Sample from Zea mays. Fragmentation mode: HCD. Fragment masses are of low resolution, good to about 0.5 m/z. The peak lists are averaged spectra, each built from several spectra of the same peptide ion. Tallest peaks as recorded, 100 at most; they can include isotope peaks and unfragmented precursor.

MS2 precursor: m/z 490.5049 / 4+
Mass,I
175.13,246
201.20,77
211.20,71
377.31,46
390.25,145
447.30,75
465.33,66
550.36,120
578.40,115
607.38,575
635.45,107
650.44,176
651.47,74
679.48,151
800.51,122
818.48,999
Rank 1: INVHGGAVSLGHPLGC(+57.02)SGAR
ID confidence: fairly high, 90%
Competing matches: none
Molecular formula: C82H135N29O25S | Calculated mass: 1957.9905 Da | Matched intensity: 78%
Peak annotations: y1+ (175.13), b2-NH3+ (211.20), y4+ (390.25), b4-NH3+ (447.30), y5+ (550.36), b6+ (578.40), y6+ (607.38), y8-NH3+ (800.51), b9-NH3+ (818.48)